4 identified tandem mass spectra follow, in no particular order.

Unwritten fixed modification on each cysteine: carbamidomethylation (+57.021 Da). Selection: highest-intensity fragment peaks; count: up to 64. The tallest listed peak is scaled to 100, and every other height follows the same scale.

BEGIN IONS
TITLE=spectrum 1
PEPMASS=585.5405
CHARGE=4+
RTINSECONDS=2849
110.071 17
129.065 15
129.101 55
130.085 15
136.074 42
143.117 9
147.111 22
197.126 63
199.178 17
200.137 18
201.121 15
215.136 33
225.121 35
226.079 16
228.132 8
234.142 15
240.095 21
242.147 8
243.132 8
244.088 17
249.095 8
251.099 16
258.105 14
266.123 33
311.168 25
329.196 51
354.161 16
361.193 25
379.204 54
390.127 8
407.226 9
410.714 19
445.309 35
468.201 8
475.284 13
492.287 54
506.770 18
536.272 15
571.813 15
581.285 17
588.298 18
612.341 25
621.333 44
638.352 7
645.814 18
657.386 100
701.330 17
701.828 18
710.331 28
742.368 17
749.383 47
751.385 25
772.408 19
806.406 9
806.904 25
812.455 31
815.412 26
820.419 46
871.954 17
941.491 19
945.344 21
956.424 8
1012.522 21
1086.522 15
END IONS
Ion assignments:
147.111: y1
234.142: y2
475.284: y4
612.341: y5
812.455: y7
941.491: y8
1012.522: y9
506.770: y9^2
588.298: y10^2
645.814: y11^2
710.331: y12^2
266.123: b2
379.204: b3
492.287: b4
621.333: b5
311.168: b5^2
749.383: b6
820.419: b7
410.714: b7^2
129.101: y1-18
130.085: y1-17
701.330: y12-18^2
701.828: y12-17^2
249.095: b2-17
361.193: b3-18
201.121: internal TV
215.136: internal LE-28
225.121: internal LE-18
240.095: internal EQ-18
242.147: internal QI
243.132: internal LE
258.105: internal EQ
110.071: H immonium
136.074: Y immonium
Call: HQILEQAVEDYAETVHQLSK picked at isotope +1
Confidence: 90%
Mods: none
Intensity explained: 58%

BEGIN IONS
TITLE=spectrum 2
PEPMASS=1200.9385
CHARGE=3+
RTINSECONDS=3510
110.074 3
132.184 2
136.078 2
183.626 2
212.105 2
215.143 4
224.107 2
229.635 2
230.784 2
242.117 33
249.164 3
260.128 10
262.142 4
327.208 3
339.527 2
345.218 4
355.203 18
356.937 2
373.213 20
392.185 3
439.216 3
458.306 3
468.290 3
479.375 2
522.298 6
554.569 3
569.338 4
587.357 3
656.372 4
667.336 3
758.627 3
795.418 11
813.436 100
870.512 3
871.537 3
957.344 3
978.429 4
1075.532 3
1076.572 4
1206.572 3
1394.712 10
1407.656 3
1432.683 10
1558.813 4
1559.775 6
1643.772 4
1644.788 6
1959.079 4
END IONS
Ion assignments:
262.142: y2
522.298: y4
813.436: y7
1075.532: y9
1206.572: y10
1432.683: y12
1643.772: y14
260.128: b3
373.213: b4
795.418: y7-18
242.117: b3-18
355.203: b4-18
468.290: b5-18
569.338: b6-18
656.372: b7-18
870.512: b9-18
1076.572: b20-17^2
345.218: a4
212.105: internal PN
215.143: internal TI
439.216: internal PGHF
110.074: H immonium
1644.788: y14 13C
Call: GTTIITSLTSVLHNDKEFPNPEMFDPGHFLDK
Confidence: 90%
Mods: none
Intensity explained: 76%

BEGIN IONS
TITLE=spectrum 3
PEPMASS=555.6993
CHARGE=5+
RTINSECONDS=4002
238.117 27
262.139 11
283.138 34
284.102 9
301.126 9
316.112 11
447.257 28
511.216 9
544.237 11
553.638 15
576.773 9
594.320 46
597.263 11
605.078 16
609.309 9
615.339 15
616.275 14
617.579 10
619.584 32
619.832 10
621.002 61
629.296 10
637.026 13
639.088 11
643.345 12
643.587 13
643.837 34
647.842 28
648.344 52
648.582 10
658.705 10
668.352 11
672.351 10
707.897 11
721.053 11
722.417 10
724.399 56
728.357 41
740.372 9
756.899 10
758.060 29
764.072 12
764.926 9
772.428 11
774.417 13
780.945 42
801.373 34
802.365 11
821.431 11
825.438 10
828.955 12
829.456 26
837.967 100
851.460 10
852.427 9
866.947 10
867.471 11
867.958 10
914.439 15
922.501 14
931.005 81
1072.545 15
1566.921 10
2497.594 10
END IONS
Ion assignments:
262.139: y2
447.257: y4
594.320: y5
722.417: y6
851.460: y7
724.399: y12^2
780.945: y13^2
837.967: y14^2
931.005: y15^2
621.002: y15^3
658.705: y16^3
825.438: y21^3
801.373: b8
772.428: y13-17^2
828.955: y14-18^2
829.456: y14-17^2
922.501: y15-17^2
283.138: b3-18
301.126: internal WN
316.112: internal EDA
Call: SVNGKEDAIWNLLRQAQEKFGKDK
Confidence: 90%
Mods: none
Intensity explained: 48%

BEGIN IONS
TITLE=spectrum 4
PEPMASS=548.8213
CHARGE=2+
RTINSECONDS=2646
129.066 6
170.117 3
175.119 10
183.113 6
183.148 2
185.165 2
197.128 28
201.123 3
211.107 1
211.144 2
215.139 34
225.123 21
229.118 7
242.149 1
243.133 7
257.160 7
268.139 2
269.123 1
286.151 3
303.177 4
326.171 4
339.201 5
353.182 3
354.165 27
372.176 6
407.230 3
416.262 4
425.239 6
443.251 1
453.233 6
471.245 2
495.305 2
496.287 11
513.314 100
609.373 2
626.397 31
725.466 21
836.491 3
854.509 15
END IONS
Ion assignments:
175.119: y1
303.177: y2
416.262: y3
513.314: y4
257.160: y4^2
626.397: y5
725.466: y6
854.509: y7
243.133: b2
372.176: b3
471.245: b4
286.151: y2-17
495.305: y4-18
496.287: y4-17
609.373: y5-17
225.123: b2-18
354.165: b3-18
453.233: b4-18
215.139: a2
443.251: a4
183.148: internal IP-28
201.123: internal Q[Deamidated]V-28
211.144: internal IP
229.118: internal Q[Deamidated]V
242.149: internal LQ
339.201: internal PLQ
Call: EIQ[Deamidated]VIPLQR
Confidence: 99%
Mods: deamidation on Q3
Intensity explained: 83%

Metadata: Sample: Homo sapiens. The protein sample was treated with trypsin for digestion. Peptides were fragmented with HCD.